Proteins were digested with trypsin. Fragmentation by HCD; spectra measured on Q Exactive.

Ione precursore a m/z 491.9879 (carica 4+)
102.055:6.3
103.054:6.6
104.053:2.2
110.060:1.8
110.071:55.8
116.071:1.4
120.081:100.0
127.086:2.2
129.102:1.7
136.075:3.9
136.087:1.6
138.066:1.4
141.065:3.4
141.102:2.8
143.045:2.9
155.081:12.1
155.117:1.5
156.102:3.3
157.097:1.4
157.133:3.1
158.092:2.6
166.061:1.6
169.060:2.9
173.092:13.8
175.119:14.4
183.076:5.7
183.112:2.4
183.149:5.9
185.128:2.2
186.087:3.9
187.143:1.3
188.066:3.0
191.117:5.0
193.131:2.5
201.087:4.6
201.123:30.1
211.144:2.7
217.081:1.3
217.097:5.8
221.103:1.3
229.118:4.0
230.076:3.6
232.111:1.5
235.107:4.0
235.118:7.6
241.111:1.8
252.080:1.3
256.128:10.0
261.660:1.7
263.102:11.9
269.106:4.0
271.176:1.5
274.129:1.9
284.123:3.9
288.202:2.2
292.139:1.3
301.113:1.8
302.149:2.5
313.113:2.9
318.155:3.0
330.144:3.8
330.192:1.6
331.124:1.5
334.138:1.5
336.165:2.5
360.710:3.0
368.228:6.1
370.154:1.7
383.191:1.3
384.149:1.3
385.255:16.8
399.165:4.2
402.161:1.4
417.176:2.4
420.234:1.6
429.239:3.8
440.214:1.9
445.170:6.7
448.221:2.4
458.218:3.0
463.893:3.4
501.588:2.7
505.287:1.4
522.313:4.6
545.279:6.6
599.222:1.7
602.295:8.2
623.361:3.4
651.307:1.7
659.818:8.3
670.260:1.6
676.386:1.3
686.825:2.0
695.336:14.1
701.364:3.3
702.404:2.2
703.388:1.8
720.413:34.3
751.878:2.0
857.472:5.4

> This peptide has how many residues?
The peptide has 17 residues.

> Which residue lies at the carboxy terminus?
The residue is arginine (R).

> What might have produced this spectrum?
EAFDIANDTMHPTHPIR
Estimated confidence: almost certain

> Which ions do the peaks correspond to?
imm F 120.081
imm H 110.071
y6 720.413
DI-CO internal 201.123
y3 385.255
y1 175.119
y12++ 695.336
a2 173.092
FD internal 263.102
y11++ 659.818
HP internal 235.118
b4-H2O 445.170
y9++ 545.279
a1 102.055
y3-NH3 368.228
PI-CO internal 183.149
b2-H2O 183.076
y7 857.472
y4 522.313
b2 201.087
FD-CO internal 235.107
MH internal 269.106
DI internal 229.118
AN internal 186.087
y7++ 429.239
b3-H2O 330.144
ND internal 230.076
y12+++ 463.893
y5 623.361
IA-CO internal 157.133
y6++ 360.710
HPT-H2O internal 318.155
NDT-H2O internal 313.113
PI internal 211.144
y13+++ 501.588
y1-NH3 158.092
HPT internal 336.165
y3++ 193.131
imm M 104.053
y2 288.202
y6-H2O 702.404
IA internal 185.128
y12-NH3++ 686.825
y13++ 751.878
y11+++ 440.214
y6-NH3 703.388
AND internal 301.113
MH-CO internal 241.111
y11-NH3++ 651.307
y4++ 261.660
TMH internal 370.154
y7-H2O++ 420.234
y2-NH3 271.176
AFD internal 334.138
NDT internal 331.124
ANDT internal 402.161
y4-NH3 505.287
DT internal 217.081

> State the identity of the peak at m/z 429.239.
At m/z 429.239 the ion is y7++, which denotes the last 7 residues (HPTHPIR), charge 2+.

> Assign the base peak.
m/z: 120.081 | Ion: imm F | Description: the immonium ion of phenylalanine

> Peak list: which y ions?
y1, y2, y3, y4, y5, y6, y7, y9, y11, y12 and y13.

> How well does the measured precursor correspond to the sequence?
The calculated value is m/z 491.9875, and the resulting error is +0.7 ppm.